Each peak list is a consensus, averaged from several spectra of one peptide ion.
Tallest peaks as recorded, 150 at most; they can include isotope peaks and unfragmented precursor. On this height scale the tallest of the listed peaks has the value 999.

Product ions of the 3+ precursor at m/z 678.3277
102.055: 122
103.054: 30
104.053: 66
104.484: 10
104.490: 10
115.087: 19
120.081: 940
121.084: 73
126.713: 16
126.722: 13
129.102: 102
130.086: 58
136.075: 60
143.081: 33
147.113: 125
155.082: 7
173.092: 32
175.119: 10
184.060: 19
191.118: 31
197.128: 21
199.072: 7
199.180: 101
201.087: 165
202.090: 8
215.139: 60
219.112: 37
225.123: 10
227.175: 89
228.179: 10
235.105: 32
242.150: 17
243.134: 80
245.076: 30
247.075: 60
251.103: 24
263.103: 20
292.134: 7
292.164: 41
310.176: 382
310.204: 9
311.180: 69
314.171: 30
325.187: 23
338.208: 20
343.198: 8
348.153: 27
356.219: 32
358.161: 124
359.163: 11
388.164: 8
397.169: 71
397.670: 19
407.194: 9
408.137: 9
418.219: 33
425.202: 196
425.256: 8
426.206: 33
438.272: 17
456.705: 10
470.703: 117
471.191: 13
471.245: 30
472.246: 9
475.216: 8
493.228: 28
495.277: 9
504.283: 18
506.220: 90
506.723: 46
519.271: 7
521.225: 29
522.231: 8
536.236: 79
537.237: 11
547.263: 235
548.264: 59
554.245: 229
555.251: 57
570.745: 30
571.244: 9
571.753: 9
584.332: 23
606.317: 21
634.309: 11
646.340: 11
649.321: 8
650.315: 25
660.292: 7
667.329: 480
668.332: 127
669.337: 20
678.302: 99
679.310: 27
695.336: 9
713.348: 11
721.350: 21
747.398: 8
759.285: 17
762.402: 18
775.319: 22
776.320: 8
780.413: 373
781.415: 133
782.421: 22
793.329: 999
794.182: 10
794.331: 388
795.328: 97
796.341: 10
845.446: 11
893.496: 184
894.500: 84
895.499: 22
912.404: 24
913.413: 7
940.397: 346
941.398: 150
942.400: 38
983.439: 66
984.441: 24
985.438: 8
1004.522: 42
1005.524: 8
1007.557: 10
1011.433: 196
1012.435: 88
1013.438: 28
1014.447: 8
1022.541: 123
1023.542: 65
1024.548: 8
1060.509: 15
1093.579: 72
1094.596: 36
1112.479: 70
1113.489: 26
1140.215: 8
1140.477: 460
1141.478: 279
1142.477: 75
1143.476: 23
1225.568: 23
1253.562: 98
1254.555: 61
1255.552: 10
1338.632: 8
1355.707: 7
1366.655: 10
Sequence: (cam)-RGFEMDFAELLLEDYK, probability 0.85; else RGFE(cam)MDFAELLLEDYK, probability 0.10
The fragments leave the site open.
PTMs: carbamidomethylation on the N-terminus | Calculated mass: 2031.9612 Da | Share of listed intensity explained: 93% | Stretches of unproven order: R1-F3, M5-D6
Ion assignments, assuming the first: b6 at 793.33, immonium F at 120.08, y5 at 667.33, b9 at 1140.48, b6 13C at 794.33, y2 at 310.18, y6 at 780.41, b7 at 940.40, b9 13C at 1141.48, b4 at 547.26, y4 at 554.25, y3 at 425.20, b8 at 1011.43, y7 at 893.50, internal AE at 201.09, b7 13C at 941.40, y6 13C at 781.42, y5 13C at 668.33, y1 at 147.11, internal LED at 358.16, y8 at 1022.54, immonium E at 102.06, b7++ at 470.70, y1-H2O at 129.10, internal LL-CO at 199.18, b10 at 1253.56, b6 13C2 at 795.33, b8++ at 506.22, internal LL at 227.18, b8 13C at 1012.44, y7 13C at 894.50, internal EL at 243.13, y4-H2O at 536.24, b9 13C2 at 1142.48, immonium F 13C at 121.08, y9 at 1093.58, b6++ at 397.17, a9 at 1112.48, y2 13C at 311.18, a8 at 983.44, immonium M at 104.05, y8 13C at 1023.54, b10 13C at 1254.56, internal MD at 247.08, internal EL-CO at 215.14, b4 13C at 548.26, y1-NH3 at 130.09, y4 13C at 555.25, b8++ 13C at 506.72, y8-H2O at 1004.52, y2-H2O at 292.16, b7 13C2 at 942.40, internal FA at 219.11, y9 13C at 1094.60, y3 13C at 426.21, b3 at 418.22, internal AE-CO at 173.09, internal ELL at 356.22, internal DF-CO at 235.11, internal FA-CO at 191.12, internal ED at 245.08, internal AEL at 314.17, internal LLED at 471.25, b9++ at 570.75, internal LEDY at 521.23, b8 13C2 at 1013.44, internal FAE at 348.15, a9 13C at 1113.49, a7 at 912.40, a8 13C at 984.44, a10 at 1225.57, b9 13C3 at 1143.48, y6 13C2 at 782.42, y7 13C2 at 895.50, b6-H2O at 775.32, y5 13C2 at 669.34, internal DF at 263.10, internal ELL-H2O at 338.21, b6++ 13C at 397.67, y6-H2O at 762.40, internal LED 13C at 359.16, y4-H2O 13C at 537.24, b11 at 1366.66, b6 13C3 at 796.34, internal LL 13C at 228.18, internal EL-H2O at 225.12, b10 13C2 at 1255.55, b9++ 13C at 571.24, internal EDY at 408.14, y3-H2O at 407.19, internal LLED 13C at 472.25, b9++ 13C2 at 571.75, internal LEDY 13C at 522.23, y8-H2O 13C at 1005.52, internal AE 13C at 202.09, y5-H2O at 649.32, a11 at 1338.63, y8 13C2 at 1024.55, b8 13C3 at 1014.45, b6-H2O 13C at 776.32, a8 13C2 at 985.44, b6-H2O++ at 388.16, b5-H2O at 660.29, a7 13C at 913.41, a4 at 519.27

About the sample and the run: This one is from Escherichia coli. Precursor fragmentation: HCD.